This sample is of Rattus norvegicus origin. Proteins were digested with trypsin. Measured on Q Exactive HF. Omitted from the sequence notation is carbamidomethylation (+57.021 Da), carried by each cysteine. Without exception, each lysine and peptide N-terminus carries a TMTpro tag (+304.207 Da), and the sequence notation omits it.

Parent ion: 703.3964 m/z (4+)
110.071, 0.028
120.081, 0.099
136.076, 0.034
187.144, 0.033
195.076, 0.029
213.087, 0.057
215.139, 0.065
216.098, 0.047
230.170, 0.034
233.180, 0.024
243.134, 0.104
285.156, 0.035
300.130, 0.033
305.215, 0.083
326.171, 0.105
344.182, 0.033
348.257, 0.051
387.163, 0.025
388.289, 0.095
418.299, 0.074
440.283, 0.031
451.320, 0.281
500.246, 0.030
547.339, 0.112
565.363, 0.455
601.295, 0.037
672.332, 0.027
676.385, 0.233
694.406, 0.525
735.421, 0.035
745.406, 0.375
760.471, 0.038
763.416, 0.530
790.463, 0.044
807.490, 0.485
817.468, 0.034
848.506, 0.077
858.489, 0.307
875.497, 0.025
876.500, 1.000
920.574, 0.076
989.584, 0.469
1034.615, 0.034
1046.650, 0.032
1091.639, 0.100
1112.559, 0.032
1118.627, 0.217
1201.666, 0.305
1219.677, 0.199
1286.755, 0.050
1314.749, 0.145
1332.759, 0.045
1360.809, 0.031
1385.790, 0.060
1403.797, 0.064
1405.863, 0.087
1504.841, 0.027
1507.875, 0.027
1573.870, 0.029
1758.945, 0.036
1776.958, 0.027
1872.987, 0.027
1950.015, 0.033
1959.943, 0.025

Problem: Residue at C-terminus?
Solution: K (lysine).

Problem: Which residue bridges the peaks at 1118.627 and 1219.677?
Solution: Between the peaks lies a gap of 101.050, matching threonine (T), for which the residue mass is 101.048.

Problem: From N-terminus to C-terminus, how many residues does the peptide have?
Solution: 20 residues.

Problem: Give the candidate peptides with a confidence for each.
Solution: LEESLLETLATSQGNILENK
Posterior probability: 98%

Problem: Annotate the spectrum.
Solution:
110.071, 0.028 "unassigned"
120.081, 0.099 "unassigned"
136.076, 0.034 "unassigned"
187.144, 0.033 "TL-CO internal"
195.076, 0.029 "unassigned"
213.087, 0.057 "unassigned"
215.139, 0.065 "TL internal"
216.098, 0.047 "SQ internal"
230.170, 0.034 "unassigned"
233.180, 0.024 "unassigned"
243.134, 0.104 "LE internal"
285.156, 0.035 "GNI internal"
300.130, 0.033 "QGN internal"
305.215, 0.083 "tag ion"
326.171, 0.105 "LET-H2O internal"
344.182, 0.033 "LET internal"
348.257, 0.051 "unassigned"
387.163, 0.025 "SQGN internal"
388.289, 0.095 "unassigned"
418.299, 0.074 "b1"
440.283, 0.031 "unassigned"
451.320, 0.281 "y1"
500.246, 0.030 "unassigned"
547.339, 0.112 "b2"
565.363, 0.455 "y2"
601.295, 0.037 "unassigned"
672.332, 0.027 "unassigned"
676.385, 0.233 "b3"
694.406, 0.525 "y3"
735.421, 0.035 "a4"
745.406, 0.375 "b4-H2O"
760.471, 0.038 "unassigned"
763.416, 0.530 "b4"
790.463, 0.044 "y4-NH3"
807.490, 0.485 "y4"
817.468, 0.034 "unassigned"
848.506, 0.077 "a5"
858.489, 0.307 "b5-H2O"
875.497, 0.025 "unassigned"
876.500, 1.000 "b5"
920.574, 0.076 "y5"
989.584, 0.469 "b6"
1034.615, 0.034 "y6"
1046.650, 0.032 "unassigned"
1091.639, 0.100 "y7"
1112.559, 0.032 "unassigned"
1118.627, 0.217 "b7"
1201.666, 0.305 "b8-H2O"
1219.677, 0.199 "b8"
1286.755, 0.050 "unassigned"
1314.749, 0.145 "b9-H2O"
1332.759, 0.045 "b9"
1360.809, 0.031 "unassigned"
1385.790, 0.060 "b10-H2O"
1403.797, 0.064 "b10"
1405.863, 0.087 "unassigned"
1504.841, 0.027 "b11"
1507.875, 0.027 "unassigned"
1573.870, 0.029 "b12-H2O"
1758.945, 0.036 "b14-H2O"
1776.958, 0.027 "b14"
1872.987, 0.027 "b15-H2O"
1950.015, 0.033 "unassigned"
1959.943, 0.025 "unassigned"

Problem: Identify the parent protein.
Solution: Cytoplasmic dynein 2 heavy chain 1 (Dync2h1, Q9JJ79), residues 3435 to 3454.

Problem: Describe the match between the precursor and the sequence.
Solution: Taking 703.3965 as the calculated m/z, the error equals -0.2 ppm.

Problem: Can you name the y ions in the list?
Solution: y1, y2, y3, y4, y5, y6 and y7.

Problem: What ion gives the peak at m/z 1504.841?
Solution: Assignment for m/z 1504.841: b11, i.e. the first 11 residues (LEESLLETLAT), charge 1+.